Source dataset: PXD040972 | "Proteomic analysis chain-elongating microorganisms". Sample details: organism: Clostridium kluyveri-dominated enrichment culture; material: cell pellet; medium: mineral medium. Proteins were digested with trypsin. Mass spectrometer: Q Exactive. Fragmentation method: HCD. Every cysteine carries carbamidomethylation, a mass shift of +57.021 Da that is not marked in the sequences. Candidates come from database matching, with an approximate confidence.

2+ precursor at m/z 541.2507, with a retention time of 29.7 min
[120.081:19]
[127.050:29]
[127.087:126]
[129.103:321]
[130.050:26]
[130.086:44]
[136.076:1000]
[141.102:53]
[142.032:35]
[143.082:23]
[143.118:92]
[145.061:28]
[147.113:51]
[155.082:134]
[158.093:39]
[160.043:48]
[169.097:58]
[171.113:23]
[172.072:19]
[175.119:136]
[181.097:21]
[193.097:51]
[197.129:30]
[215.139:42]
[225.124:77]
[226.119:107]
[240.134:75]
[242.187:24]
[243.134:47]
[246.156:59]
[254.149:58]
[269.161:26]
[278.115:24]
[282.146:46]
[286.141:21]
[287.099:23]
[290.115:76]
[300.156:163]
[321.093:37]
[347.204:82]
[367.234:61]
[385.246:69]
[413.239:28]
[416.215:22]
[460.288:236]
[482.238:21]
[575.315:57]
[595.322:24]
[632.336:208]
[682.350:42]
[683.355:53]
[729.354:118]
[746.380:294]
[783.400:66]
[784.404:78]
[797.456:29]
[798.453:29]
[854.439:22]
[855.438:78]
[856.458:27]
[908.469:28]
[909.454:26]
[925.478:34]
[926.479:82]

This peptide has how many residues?
It has 10 residues.

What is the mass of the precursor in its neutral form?
Subtract 1.00728 from the m/z and multiply the result by 2: 1080.487 Da.

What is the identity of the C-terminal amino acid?
Arginine, symbol R.

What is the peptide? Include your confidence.
DGYNGDLTAR (99%)

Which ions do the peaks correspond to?
imm Y = 136.076, a2 = 145.061, y1-NH3 = 158.093, internal-NG = 172.072, y1 = 175.119, internal-LT-H2O = 197.129, internal-LT = 215.139, y2 = 246.156, internal-YN = 278.115, internal-GDL = 286.141, internal-NGD = 287.099, y3 = 347.204, y4 = 460.288, y5 = 575.315, y6 = 632.336, y7-NH3 = 729.354, y7 = 746.380

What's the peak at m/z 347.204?
Ion y3 is the peak at m/z 347.204: the last 3 residues (TAR), charge 1+.

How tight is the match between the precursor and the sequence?
A theoretical m/z of 541.2491 puts the error at +3.0 ppm.

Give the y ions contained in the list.
y1, y2, y3, y4, y5, y6 and y7.